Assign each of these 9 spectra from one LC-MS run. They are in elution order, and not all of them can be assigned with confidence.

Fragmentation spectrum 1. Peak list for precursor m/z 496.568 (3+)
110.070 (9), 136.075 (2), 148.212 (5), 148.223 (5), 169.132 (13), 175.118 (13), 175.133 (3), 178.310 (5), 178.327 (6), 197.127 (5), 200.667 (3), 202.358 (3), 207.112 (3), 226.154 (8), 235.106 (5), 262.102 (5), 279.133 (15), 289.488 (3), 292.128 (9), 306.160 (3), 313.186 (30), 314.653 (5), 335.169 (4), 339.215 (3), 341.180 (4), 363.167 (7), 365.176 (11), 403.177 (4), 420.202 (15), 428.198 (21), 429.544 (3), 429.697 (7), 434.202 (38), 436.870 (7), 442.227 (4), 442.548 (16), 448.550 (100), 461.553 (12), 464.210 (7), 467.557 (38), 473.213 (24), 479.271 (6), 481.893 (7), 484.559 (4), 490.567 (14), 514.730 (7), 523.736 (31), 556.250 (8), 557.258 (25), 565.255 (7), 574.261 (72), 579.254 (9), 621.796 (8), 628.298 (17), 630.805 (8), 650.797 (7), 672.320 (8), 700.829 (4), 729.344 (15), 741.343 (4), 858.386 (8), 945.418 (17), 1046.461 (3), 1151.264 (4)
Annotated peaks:
175.118: y1 +R
306.160: y2 +M
420.202: y3 +N
557.258: y4 +H
279.133: y4++
628.298: y5 +A
314.653: y5++
729.344: y6 +T
365.176: y6++
858.386: y7 +E
429.697: y7++
945.418: y8 +S
473.213: y8++
1046.461: y9 +T
523.736: y9++
574.261: y10++ +T
630.805: y11++ +L
672.320: y12++ +T(-h2o)
448.550: y12+++
700.829: y13++ +G
467.557: y13+++
341.180: b4
442.227: b5 +T
403.177: y3-NH3
464.210: y8-H2O++
514.730: y9-H2O++
565.255: y10-H2O++
621.796: y11-H2O++
741.343: b8-H2O
313.186: a4
490.567: precursor-H2O+++
169.132: internal T(-h2o)L-CO
197.127: internal T(-h2o)L
110.070: immonium H
Sequence: SGT(-h2o)LTTSETAHNMR
How sure: 50%
Could also be: SGTLT(-h2o)TSETAHNMR (35%)
Positional isomers that this scan does not fully resolve.

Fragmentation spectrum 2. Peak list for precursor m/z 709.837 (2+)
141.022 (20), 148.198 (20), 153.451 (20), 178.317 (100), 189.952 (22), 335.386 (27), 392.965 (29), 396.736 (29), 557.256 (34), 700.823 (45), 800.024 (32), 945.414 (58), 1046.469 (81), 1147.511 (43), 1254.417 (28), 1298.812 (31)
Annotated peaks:
557.256: y4
945.414: y8
1046.469: y9 +T
1147.511: y10 +T
700.823: precursor-H2O++
Sequence: GTLTTSETAHNMR
How sure: 90%

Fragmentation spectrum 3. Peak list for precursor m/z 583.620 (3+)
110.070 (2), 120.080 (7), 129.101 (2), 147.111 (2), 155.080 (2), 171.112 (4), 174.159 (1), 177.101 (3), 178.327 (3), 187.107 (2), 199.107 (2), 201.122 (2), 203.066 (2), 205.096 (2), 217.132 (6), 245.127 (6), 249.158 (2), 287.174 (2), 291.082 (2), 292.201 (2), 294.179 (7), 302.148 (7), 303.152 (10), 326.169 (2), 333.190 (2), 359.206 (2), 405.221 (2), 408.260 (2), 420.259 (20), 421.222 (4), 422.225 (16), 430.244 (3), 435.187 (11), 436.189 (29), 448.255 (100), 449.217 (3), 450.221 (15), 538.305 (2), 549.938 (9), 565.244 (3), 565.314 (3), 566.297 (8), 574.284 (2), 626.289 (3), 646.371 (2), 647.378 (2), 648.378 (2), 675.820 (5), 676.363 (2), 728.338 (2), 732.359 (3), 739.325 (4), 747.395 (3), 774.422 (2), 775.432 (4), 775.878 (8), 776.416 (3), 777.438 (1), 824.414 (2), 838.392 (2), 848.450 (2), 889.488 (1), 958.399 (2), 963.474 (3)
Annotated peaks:
147.111: y1 +K
294.179: y2 +F
739.325: y6
838.392: y7 +V
626.289: y10++ +FEH
675.820: y11++ +V
732.359: y12++ +L
775.878: y13++ +S
824.414: y14++ +P
549.938: y14+++
199.107: b2 +TP
728.338: b13++
129.101: y1-H2O
171.112: a2
110.070: immonium H
120.080: immonium F
Sequence: TPSLVFEHVNN(deam)TDFK
How sure: 45%
Could also be: TPSLVFEHVN(deam)NTDFK (40%)
Positional isomers that this scan does not fully resolve.

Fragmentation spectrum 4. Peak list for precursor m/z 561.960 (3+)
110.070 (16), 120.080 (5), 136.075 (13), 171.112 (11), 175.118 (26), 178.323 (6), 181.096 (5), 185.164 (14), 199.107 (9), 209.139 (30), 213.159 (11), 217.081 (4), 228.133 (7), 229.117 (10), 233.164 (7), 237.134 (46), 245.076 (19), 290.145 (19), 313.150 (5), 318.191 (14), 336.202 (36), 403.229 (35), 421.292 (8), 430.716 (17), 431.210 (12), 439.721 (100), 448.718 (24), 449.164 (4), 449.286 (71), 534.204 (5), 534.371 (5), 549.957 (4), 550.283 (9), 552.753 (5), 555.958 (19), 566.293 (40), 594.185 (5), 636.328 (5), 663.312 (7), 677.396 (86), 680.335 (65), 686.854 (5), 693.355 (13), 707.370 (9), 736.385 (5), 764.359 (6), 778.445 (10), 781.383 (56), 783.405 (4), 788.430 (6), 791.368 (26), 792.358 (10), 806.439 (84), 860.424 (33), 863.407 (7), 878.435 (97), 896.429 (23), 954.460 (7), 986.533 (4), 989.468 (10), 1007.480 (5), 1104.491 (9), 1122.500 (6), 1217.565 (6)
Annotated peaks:
175.118: y1 +R
290.145: y2 +D
403.229: y3 +L
566.293: y4 +Y
680.335: y5 +N
781.383: y6 +T
878.435: y7 +P
439.721: y7++
1007.480: y8 +E
1122.500: y9 +D
237.134: b2 +HV
336.202: b3 +V
449.286: b4 +I
677.396: b6 +LD
806.439: b7 +E
663.312: y5-NH3
764.359: y6-NH3
860.424: y7-H2O
430.716: y7-H2O++
431.210: y7-NH3++
989.468: y8-H2O
1104.491: y9-H2O
552.753: y9-H2O++
318.191: b3-H2O
788.430: b7-H2O
986.533: b9-H2O
209.139: a2
421.292: a4
778.445: a7
555.958: precursor-H2O+++
171.112: internal PT-CO
181.096: internal PT-H2O
185.164: internal VI-CO
199.107: internal PT
213.159: internal VI
217.081: internal DE-CO
229.117: internal LD
245.076: internal DE
313.150: internal PTN
110.070: immonium H
136.075: immonium Y
Sequence: HVVILDEPTNYLDR
How sure: 99%

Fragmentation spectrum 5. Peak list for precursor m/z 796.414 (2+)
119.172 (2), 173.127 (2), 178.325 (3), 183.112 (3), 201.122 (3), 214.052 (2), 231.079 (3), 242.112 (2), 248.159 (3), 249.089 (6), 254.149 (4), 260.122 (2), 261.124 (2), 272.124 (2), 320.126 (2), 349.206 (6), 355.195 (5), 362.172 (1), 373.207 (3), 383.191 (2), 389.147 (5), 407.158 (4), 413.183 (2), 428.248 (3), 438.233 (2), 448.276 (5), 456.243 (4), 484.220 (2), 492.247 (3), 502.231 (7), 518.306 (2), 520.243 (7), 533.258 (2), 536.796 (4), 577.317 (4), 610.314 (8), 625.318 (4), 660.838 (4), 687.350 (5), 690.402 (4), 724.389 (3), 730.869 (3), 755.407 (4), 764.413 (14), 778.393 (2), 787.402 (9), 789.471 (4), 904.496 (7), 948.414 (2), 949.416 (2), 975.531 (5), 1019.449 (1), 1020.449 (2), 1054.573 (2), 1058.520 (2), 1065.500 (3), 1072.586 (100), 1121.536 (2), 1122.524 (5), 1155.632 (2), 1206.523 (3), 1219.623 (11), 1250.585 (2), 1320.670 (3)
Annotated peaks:
248.159: y2 +TK
349.206: y3 +T
448.276: y4 +V
577.317: y5 +E
690.402: y6 +L
789.471: y7 +V
904.496: y8 +D
975.531: y9 +A
1072.586: y10 +P
536.796: y10++
1219.623: y11 +M(ox)
610.314: y11++
1320.670: y12 +T
660.838: y12++
201.122: b2 +LS
373.207: b4 +AT
520.243: b5 +M(ox)
1054.573: y10-H2O
687.350: y13-H2O++
730.869: y14-H2O++
183.112: b2-H2O
254.149: b3-H2O
355.195: b4-H2O
456.243: b5-CH4SO
502.231: b5-H2O
173.127: a2
492.247: a5
764.413: precursor-CH4SO++
787.402: precursor-H2O++
231.079: internal TM(ox)-H2O
242.112: internal SAT-H2O
249.089: internal TM(ox)
260.122: internal SAT
320.126: internal ATM(ox)
383.191: internal PADV
407.158: internal SATM(ox)
625.318: internal PADVLE
Sequence: LSATM(ox)PADVLEVTTK
How sure: 99%

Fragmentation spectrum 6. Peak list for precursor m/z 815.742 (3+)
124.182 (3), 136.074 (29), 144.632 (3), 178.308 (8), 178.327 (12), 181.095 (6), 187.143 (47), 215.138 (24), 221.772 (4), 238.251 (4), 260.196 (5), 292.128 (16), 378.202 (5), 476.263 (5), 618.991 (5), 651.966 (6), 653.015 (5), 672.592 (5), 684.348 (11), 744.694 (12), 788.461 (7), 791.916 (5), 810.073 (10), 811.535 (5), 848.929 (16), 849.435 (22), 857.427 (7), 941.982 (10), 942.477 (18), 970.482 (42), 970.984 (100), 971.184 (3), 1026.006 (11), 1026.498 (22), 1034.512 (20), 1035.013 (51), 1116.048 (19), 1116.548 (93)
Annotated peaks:
260.196: y2 +LK
476.263: y4 +SE
857.427: y7 +YFA
791.916: y14++
848.929: y15++ +N
941.982: y16++ +W
970.482: y17++ +G
1034.512: y18++ +Q
1116.048: y19++ +Y
215.138: b2 +TL
378.202: b3 +Y
1026.006: y18-NH3++
187.143: a2
810.073: precursor-NH3+++
136.074: immonium Y
849.435: y15++ isotope
942.477: y16++ isotope
Sequence: TLYQGWNSQRPGTVYFASELK
How sure: 90%

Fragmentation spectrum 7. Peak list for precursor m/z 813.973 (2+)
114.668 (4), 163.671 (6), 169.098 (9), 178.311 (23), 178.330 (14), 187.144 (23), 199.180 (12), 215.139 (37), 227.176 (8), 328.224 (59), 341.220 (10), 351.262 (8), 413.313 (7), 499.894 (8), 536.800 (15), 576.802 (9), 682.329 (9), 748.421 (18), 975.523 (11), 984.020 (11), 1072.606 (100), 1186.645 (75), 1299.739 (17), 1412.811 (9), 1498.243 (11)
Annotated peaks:
748.421: y7
1072.606: y10 +PNI
536.800: y10++
1186.645: y11 +N
1299.739: y12 +I
1412.811: y13 +L
215.139: b2 +TI
328.224: b3 +L
187.144: a2
199.180: internal IL-CO
227.176: internal IL
341.220: internal LIN
Sequence: TILINPNIATIQTSK
How sure: 90%

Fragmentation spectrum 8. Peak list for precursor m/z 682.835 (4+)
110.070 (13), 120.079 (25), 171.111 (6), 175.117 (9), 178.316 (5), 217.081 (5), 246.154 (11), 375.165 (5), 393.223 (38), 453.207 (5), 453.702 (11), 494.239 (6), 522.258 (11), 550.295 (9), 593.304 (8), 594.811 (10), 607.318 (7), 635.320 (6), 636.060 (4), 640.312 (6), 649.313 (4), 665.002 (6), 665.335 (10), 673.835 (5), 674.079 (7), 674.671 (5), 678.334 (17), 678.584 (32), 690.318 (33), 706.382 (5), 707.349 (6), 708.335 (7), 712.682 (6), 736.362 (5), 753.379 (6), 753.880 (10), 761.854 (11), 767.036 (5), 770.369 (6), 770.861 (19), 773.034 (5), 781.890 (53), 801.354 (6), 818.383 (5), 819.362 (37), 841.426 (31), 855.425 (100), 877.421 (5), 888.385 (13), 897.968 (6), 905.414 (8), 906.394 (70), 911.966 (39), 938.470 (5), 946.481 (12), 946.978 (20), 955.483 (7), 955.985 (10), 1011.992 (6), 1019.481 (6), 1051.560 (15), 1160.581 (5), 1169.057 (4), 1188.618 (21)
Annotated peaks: -
Sequence: no reliable match

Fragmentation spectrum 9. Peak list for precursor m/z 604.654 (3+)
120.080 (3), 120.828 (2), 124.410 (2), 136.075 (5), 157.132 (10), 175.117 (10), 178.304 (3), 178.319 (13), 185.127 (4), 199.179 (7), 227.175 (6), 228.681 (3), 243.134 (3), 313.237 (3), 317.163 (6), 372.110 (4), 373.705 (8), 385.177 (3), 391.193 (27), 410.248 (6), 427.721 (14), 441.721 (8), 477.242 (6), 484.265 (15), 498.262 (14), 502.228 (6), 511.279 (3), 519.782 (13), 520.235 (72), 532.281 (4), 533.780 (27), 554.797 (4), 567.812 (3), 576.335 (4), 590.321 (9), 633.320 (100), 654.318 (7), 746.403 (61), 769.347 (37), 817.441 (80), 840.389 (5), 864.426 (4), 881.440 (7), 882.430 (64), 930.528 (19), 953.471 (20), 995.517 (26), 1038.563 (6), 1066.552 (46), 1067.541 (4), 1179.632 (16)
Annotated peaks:
175.117: y1 +R
391.193: y3 +SE
520.235: y4 +E
633.320: y5 +L
317.163: y5++
746.403: y6 +L
373.705: y6++
817.441: y7 +A
930.528: y8 +L
410.248: b4
654.318: b6 +EN(deam)
769.347: b7 +D
385.177: b7++
882.430: b8 +I
441.721: b8++
995.517: b9 +L
498.262: b9++
1066.552: b10 +A
533.780: b10++
1179.632: b11 +L
590.321: b11++
502.228: y4-H2O
864.426: b8-H2O
1038.563: a10
157.132: internal LA-CO
185.127: internal LA
199.179: internal IL-CO
227.175: internal IL
243.134: internal LE
Sequence: GPVREN(deam)DILALLESER
How sure: 95%

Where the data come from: Species in the dataset: Yarrowia lipolytica and Rhodotorula toruloides. Sample conditions: strain: IFO0880; material: cells; method: label-free data-dependent acquisition, Orbitrap Fusion Lumos. Proteins were digested with trypsin. Fragmentation used: HCD.